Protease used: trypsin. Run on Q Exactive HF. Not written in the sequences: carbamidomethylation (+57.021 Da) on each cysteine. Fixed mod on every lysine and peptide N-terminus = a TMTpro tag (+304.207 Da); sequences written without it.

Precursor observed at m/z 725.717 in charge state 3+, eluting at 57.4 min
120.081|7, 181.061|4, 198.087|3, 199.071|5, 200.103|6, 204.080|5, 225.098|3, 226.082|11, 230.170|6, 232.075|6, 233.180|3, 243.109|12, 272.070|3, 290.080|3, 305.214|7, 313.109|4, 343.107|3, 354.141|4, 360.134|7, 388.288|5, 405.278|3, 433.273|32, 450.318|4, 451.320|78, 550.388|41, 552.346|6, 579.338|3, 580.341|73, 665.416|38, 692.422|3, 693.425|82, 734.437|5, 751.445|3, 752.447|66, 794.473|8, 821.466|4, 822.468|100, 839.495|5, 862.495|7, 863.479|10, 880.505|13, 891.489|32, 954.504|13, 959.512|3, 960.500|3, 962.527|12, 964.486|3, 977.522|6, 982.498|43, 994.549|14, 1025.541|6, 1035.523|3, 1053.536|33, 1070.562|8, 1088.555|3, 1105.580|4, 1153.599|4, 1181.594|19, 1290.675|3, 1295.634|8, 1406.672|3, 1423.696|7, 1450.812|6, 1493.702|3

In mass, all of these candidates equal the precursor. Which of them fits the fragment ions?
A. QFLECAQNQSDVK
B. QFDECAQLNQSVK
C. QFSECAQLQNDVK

A

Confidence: 99%
Fragment ions: 451.320 = y1; 550.388 = y2; 665.416 = y3; 752.447 = y4; 880.505 = y5; 994.549 = y6; 433.273 = b1; 580.341 = b2; 693.425 = b3; 822.468 = b4; 982.498 = b5; 1053.536 = b6; 1181.594 = b7; 1295.634 = b8; 1423.696 = b9; 734.437 = y4-H2O; 862.495 = y5-H2O; 863.479 = y5-NH3; 977.522 = y6-NH3; 1105.580 = y7-NH3; 964.486 = b5-H2O; 1035.523 = b6-H2O; 1406.672 = b9-NH3; 1493.702 = b10-NH3; 405.278 = a1; 552.346 = a2; 794.473 = a4; 954.504 = a5; 1025.541 = a6; 1153.599 = a7; 200.103 = int. AQ; 204.080 = int. CA-CO; 232.075 = int. CA; 243.109 = int. QN; 272.070 = int. EC-H2O; 290.080 = int. EC; 360.134 = int. CAQ; 120.081 = Imm-F; 305.214 = intact tag